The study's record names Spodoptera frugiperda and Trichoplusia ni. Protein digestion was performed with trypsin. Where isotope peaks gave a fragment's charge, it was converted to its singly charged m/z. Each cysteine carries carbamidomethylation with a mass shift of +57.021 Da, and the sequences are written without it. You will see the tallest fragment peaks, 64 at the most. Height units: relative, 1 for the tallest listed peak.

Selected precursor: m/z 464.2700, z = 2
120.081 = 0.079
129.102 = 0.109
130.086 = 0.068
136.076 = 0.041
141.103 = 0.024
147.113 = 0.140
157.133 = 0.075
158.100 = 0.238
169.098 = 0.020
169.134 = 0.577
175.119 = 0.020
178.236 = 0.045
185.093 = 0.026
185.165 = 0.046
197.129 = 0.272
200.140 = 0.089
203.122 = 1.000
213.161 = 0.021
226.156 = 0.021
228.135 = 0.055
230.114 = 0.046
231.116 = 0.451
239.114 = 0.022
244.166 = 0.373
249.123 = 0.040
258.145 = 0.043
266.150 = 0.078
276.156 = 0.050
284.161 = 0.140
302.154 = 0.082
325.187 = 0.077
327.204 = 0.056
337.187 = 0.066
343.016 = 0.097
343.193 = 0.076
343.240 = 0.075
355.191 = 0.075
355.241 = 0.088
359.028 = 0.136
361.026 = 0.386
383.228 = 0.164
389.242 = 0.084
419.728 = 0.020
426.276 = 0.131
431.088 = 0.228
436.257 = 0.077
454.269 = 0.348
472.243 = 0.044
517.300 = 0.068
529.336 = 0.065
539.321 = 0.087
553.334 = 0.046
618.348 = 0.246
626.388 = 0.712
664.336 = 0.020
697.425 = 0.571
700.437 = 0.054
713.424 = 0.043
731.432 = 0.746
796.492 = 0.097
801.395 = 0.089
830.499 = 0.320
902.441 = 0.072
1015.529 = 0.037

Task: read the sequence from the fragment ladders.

The precursor m/z of 464.2700 at charge 2+ translates to a neutral mass of 926.525 Da.

Start at 19.018 (water plus a proton) and follow the y series from the C-terminus:
y1 147.113: +128.095 = K
y2 244.166: +97.053 = P
y(n) 529.336: +285.170 = a gap of unknown composition
y(n) 626.388: +97.052 = P
y(n) 697.425: +71.037 = A
y(n) 796.492: +99.067 = V
Gap between the last y ion and the whole peptide (MH+): 131.04 = M

The b ions, taken from the N-terminus, build up from a proton (1.007):
b2 231.116: +230.109 = possibly E + T, or M + V
b3 302.154: +71.038 = A

Sequence with mass gaps: MVAP[gap 285.170]PK.

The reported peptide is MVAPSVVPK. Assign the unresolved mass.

Gap 285.170 -> SVV (285.169)
The whole peptide comes to 926.526 Da, against 926.525 measured.

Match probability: 0.99
Peak annotations:
- a2, 203.122
- y6, 626.388
- y7, 697.425
- b2, 231.116
- y2, 244.166
- internal-PSVV, 383.228
- y1, 147.113
- internal-PSV, 284.161
- y1-18, 129.102
- y8, 796.492
- b3, 302.154
- internal-PSV-18, 266.150
- y1-17, 130.086
- y5, 529.336
- y2-18, 226.156